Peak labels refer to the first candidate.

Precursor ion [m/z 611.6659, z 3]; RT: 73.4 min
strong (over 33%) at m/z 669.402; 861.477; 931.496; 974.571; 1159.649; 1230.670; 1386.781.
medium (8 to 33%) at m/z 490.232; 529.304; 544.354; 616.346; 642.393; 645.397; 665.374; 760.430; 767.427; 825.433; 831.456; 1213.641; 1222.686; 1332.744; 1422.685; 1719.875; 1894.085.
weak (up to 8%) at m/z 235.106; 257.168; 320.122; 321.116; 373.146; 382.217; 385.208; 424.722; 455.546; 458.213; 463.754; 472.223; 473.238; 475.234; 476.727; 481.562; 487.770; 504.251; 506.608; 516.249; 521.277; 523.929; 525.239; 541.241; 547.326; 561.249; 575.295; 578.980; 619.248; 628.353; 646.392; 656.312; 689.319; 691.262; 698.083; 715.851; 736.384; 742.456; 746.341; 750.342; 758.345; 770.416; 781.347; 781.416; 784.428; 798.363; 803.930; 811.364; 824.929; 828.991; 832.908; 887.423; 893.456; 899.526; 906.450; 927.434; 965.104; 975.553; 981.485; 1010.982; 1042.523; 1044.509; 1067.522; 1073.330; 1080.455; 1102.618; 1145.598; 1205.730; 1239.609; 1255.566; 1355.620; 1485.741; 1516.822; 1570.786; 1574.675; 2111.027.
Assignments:
ion	m/z
y4	544.354
y5	645.397
y6	760.430
y7	861.477
y8	974.571
y9	1102.618
y10	1159.649
y11	1230.670
y12++	665.374
y13	1386.781
y14++	767.427
y15++	824.929
y16	1719.875
b5	504.251
y11-NH3	1213.641
y14-NH3	1516.822
int. DFG	320.122
Best candidate: LADFGVAGQLTDTQIKR
Chance of being right: 0.99
Other contenders: nothing close
Modified residues: none; Monoisotopic mass: 1831.9792 Da; Precursor error: -1.8 ppm; Explained intensity: 49%; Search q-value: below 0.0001; Order not fixed by the main ion series: Q14-R17

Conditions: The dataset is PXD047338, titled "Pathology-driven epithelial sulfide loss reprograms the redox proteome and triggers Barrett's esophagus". This one is from Homo sapiens. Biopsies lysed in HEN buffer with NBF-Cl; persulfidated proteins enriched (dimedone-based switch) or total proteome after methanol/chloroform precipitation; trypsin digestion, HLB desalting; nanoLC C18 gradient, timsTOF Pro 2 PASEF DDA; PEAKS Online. Sample conditions: material: esophageal biopsy. For digestion, trypsin was used. The measurements were made on timsTOF Pro 2.